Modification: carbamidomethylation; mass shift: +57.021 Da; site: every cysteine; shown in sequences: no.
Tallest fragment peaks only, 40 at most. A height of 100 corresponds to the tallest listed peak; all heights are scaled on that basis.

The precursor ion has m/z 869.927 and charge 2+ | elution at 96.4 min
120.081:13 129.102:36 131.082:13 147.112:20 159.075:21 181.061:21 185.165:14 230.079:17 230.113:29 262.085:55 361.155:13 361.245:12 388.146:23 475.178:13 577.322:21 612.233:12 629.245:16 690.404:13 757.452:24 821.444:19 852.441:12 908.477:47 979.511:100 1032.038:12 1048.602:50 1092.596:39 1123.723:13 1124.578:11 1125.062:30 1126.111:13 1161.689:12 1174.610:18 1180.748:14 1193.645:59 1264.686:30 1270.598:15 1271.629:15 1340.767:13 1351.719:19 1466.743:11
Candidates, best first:
  SANDSATIASMLSETLK (0.99)
Modified residues: none
Elemental formula: C71H123N19O29S
Matched intensity: 55%
Cleavages seen: 13 of 16
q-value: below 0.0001
Measured neutral mass: 1737.839 Da
Residues whose order the peaks leave open: S1-A2, S13-E14, T15-L16
Peak labels: 979.511: y9, 1193.645: y11, 908.477: y8, 1092.596: y10, 129.102: y1-H2O, 1264.686: y12, 388.146: b4, 577.322: y5, 159.075: b2, 147.112: y1, 821.444: y7, 1351.719: y13, 230.079: int. ND, 131.082: a2, 475.178: b5, 690.404: y6, 361.245: y3, 1466.743: y14

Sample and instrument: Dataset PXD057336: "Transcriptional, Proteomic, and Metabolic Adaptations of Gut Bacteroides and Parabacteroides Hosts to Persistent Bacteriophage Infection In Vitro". Proteolytic enzyme: trypsin. The mass spectrometer used was Orbitrap Exploris 480, with HCD as the fragmentation method.